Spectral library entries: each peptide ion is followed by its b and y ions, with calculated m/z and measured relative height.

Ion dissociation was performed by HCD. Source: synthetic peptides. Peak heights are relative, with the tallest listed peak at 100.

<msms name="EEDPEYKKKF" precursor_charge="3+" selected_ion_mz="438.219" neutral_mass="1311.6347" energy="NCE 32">
<mzs>166.086 294.181 357.221 421.742 422.276 470.269 527.782 550.371 574.285 713.434 842.477</mzs>
<intensities>20.0 17.6 8.3 3.9 10.3 100.0 10.4 7.6 5.4 18.2 14.5</intensities>
<annotation>"y1" "y2" "y5++" "y6++" "y3" "y7++" "y8++" "y4" "b9++" "y5" "y6"</annotation>
</msms>

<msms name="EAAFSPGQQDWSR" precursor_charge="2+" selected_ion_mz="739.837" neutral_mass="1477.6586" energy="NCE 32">
<mzs>175.119 201.087 262.151 272.124 410.191 419.193 438.702 448.230 487.228 506.225 530.744 563.257 603.277 604.278 691.316 819.374 876.396 973.449 1060.481 1207.549 1278.586 1349.623</mzs>
<intensities>3.6 19.6 5.5 25.6 0.8 2.7 0.2 17.4 41.1 1.9 9.9 6.0 0.2 0.2 9.2 4.5 16.3 100.0 39.1 12.0 4.8 0.2</intensities>
<annotation>"y1" "b2" "y2" "b3" "y6++" "b4" "y7++" "y3" "y8++" "b5" "y9++" "y4" "b6" "y10++" "y5" "y6" "y7" "y8" "y9" "y10" "y11" "y12"</annotation>
</msms>

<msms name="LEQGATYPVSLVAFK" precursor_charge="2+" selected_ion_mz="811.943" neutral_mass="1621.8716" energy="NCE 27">
<mzs>147.113 243.134 294.181 365.218 371.193 464.287 499.251 600.299 664.403 860.524 1023.587 1124.635 1195.672 1252.694</mzs>
<intensities>13.8 6.8 7.9 17.0 21.3 9.7 8.9 9.6 11.8 100.0 52.7 56.7 22.0 49.5</intensities>
<annotation>"y1" "b2" "y2" "y3" "b3" "y4" "b5" "b6" "y6" "y8" "y9" "y10" "y11" "y12"</annotation>
</msms>

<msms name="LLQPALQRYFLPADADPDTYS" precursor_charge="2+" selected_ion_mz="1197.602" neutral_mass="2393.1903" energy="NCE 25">
<mzs>227.175 269.113 355.234 370.161 523.324 582.241 636.408 672.395 697.268 764.466 768.305 849.472 883.332 906.986 920.568 1020.489 1051.422 1063.549 1083.631 1145.081 1164.505 1230.699 1311.574 1343.783 1511.873 1626.900 1630.738 1697.937 1758.797 1812.964 1871.881</mzs>
<intensities>11.4 3.1 17.7 3.6 3.1 89.8 4.5 1.2 11.4 2.4 3.5 1.5 3.2 3.8 7.2 10.1 91.8 4.2 7.6 1.8 14.0 24.7 1.3 100.0 7.2 8.3 2.7 8.2 2.0 31.7 1.4</intensities>
<annotation>"b2" "y2" "b3" "y3" "b5" "y5" "b6" "b11++" "y6" "b7" "y7" "b15++" "y8" "b16++" "b8" "y18++" "y10" "b19++" "b9" "b20++" "y11" "b10" "y12" "b11" "b13" "b14" "y14" "b15" "y15" "b16" "y16"</annotation>
</msms>

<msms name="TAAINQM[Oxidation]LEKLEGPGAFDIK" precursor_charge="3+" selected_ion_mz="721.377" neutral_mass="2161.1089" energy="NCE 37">
<mzs>147.113 173.092 244.129 260.197 357.213 374.205 375.224 522.292 587.827 593.329 650.351 652.348 708.364 746.350 747.404 782.408 804.425 846.437 903.459 933.468 995.519 1046.552 1174.647 1303.689 1416.773</mzs>
<intensities>35.1 100.0 60.6 52.0 5.0 3.8 12.8 15.1 2.2 6.4 10.8 2.1 3.0 2.6 20.9 4.7 38.2 1.8 4.4 18.8 2.9 16.8 8.7 7.1 4.9</intensities>
<annotation>"y1" "b2" "b3" "y2" "b4" "y7++" "y3" "y4" "y11++" "y5" "y6" "y12++" "b13++" "b7" "y7" "y14++" "y8" "y15++" "y16++" "y9" "y18++" "y10" "y11" "y12" "y13"</annotation>
</msms>

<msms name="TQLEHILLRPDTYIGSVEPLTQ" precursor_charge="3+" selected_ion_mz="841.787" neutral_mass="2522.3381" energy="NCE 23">
<mzs>147.076 230.114 248.124 343.198 361.208 458.261 472.240 552.830 587.304 609.299 658.870 686.372 709.394 722.383 790.925 835.467 847.467 875.978 919.494 948.551 969.028 1026.560 1033.549 1082.076 1104.652 1138.618 1189.142 1316.732 1580.843 1693.927</mzs>
<intensities>54.0 13.8 100.0 3.9 2.9 96.1 2.6 1.2 6.8 6.5 2.6 0.8 1.8 14.4 7.7 6.3 16.1 6.9 14.4 5.1 12.3 1.4 88.3 5.7 7.9 14.2 5.2 2.1 1.0 1.0</intensities>
<annotation>"y1" "b2" "y2" "b3" "y3" "y4" "b4" "b9++" "y5" "b5" "b11++" "y6" "b12++" "b6" "b13++" "b7" "b14++" "b15++" "b16++" "b8" "b17++" "y18++" "b18++" "b19++" "b9" "b20++" "b21++" "b11" "b13" "b14"</annotation>
</msms>

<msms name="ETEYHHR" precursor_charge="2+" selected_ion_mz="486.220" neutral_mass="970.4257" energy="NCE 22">
<mzs>175.119 231.098 306.654 312.178 371.175 421.699 449.237 612.300 660.262 741.343 797.321 842.390</mzs>
<intensities>70.5 16.1 41.2 94.4 25.9 50.6 100.0 63.9 37.1 51.5 22.5 57.4</intensities>
<annotation>"y1" "b2" "y4++" "y2" "y5++" "y6++" "y3" "y4" "b5" "y5" "b6" "y6"</annotation>
</msms>